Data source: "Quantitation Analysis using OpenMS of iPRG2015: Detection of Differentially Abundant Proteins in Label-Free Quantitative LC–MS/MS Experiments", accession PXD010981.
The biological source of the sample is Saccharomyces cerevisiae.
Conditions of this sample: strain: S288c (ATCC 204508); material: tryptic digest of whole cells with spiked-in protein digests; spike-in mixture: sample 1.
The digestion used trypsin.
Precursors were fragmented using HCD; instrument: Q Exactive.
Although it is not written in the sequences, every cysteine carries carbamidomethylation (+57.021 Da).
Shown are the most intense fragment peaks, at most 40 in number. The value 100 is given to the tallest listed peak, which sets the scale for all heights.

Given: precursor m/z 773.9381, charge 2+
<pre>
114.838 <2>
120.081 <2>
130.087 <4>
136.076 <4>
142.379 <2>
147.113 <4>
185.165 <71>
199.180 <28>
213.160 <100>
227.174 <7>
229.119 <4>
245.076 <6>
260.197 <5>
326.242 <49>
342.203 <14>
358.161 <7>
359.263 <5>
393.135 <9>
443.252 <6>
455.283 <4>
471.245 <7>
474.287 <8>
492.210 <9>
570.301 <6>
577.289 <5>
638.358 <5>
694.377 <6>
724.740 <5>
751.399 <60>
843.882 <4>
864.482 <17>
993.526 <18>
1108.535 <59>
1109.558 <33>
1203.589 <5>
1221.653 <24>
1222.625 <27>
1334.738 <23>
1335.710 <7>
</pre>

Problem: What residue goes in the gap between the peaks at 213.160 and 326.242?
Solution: The distance between the peaks is 113.082, which fits the residue mass of leucine or isoleucine (L/I), 113.084.

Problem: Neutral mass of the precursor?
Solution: Mass (neutral) 1545.862 Da, computed as (m/z − 1.00728) × 2.

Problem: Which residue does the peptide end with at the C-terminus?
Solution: Residue: lysine (K).

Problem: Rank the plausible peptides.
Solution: VILIDEIGGYDVIK
Chance of being right: 99%
Next best: none

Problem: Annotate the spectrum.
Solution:
130.09,y1-NH3
136.08,imm(Y)
147.11,y1
185.17,a2
199.18,int(IL-CO)
213.16,b2
227.17,int(IL)
229.12,int(ID)
245.08,int(DE)
260.20,y2
326.24,b3
342.20,int(LID)
358.16,int(IDE)
359.26,y3
455.28,int(ILID)
471.25,int(LIDE)
474.29,y4
694.38,y6
751.40,y7
864.48,y8
993.53,y9
1108.54,y10
1221.65,y11
1334.74,y12

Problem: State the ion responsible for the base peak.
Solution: It is b2 at m/z 213.160: the first 2 residues (VI), charge 1+.

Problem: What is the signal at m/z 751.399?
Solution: m/z 751.399 is due to y7, that is, the last 7 residues (GGYDVIK), charge 1+.

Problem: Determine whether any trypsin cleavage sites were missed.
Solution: Missed sites: 0.